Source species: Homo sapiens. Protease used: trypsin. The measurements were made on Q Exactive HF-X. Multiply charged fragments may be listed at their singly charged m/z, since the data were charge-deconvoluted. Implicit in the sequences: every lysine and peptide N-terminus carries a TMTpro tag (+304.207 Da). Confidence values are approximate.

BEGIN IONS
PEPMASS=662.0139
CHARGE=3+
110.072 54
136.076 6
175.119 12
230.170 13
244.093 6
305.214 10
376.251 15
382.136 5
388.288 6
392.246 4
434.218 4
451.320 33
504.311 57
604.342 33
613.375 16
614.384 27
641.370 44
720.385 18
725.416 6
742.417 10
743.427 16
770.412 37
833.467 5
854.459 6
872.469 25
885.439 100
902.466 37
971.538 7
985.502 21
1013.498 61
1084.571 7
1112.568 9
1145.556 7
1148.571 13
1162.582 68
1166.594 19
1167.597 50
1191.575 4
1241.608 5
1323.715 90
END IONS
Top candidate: AQHEDQVEQ(+0.98)YK
Certainty: high, 99%
Formula: C74[13C]14H136N18[15N]4O29
Calculated monoisotopic mass: 1983.0195 Da
Precursor mass error: +0.2 ppm
Intensity explained: 61%
Bond coverage: 10 of 10
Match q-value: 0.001
Protein match: Prelamin-A/C (LMNA, P02545)
Species: Homo sapiens
Measured neutral mass: 1983.020 Da
Order taken from the database: none
Labelled peaks:
ion	m/z
immonium H	110.072
immonium Y	136.076
internal DQ	244.093
cleaved tag	305.214
b1	376.251
internal HED	382.136
b5-H2O++	434.218
y1	451.320
b2	504.311
a3	613.375
y2	614.384
b3	641.370
y3-H2O	725.416
a4	742.417
y3	743.427
b4	770.412
y4-H2O	854.459
y4	872.469
b5	885.439
y5	971.538
a6	985.502
b6	1013.498
a7	1084.571
b7	1112.568
b8	1241.608